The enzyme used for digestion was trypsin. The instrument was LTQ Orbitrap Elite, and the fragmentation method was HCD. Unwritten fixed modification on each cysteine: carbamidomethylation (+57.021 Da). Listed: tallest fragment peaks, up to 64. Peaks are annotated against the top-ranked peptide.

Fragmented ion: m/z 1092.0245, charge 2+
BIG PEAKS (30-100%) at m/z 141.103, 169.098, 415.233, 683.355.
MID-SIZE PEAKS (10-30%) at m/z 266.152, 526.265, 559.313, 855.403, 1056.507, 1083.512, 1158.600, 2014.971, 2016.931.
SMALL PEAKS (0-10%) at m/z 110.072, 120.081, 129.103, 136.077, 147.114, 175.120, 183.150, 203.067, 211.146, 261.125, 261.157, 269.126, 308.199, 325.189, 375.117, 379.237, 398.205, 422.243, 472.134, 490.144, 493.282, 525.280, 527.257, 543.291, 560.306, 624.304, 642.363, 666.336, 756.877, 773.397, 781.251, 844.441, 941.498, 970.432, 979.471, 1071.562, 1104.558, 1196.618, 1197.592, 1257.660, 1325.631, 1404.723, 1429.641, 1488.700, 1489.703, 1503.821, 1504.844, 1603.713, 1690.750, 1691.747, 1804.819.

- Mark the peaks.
  683.355 -> y5, 141.103 -> a2, 169.098 -> b2, 1056.507 -> y18++, 855.403 -> y7, 2014.971 -> y17, 266.152 -> b3, 1083.512 -> y9, 1196.618 -> y10, 970.432 -> y8, 120.081 -> imm. F, 1489.703 -> y12 isotope, 308.199 -> internal-PPL, 175.120 -> y1, 1804.819 -> y15, 422.243 -> internal-PPLN, 1488.700 -> y12, 136.077 -> imm. Y, 624.304 -> internal-PPLNSD, 1325.631 -> y11, 183.150 -> internal-PL-CO, 1691.747 -> y14 isotope, 1690.750 -> y14, 379.237 -> b4, 211.146 -> internal-PL, 1603.713 -> y13, 325.189 -> internal-PLN, 203.067 -> internal-SD, 261.125 -> internal-PY, 493.282 -> b5, 666.336 -> y5-NH3

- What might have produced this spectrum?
  - APPLNSDYELIDGDPYFTR | secure

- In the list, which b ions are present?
  b2, b3, b4 and b5.

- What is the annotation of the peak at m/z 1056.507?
  Ion y18++ is the peak at m/z 1056.507: the last 18 residues (PPLNSDYELIDGDPYFTR), charge 2+.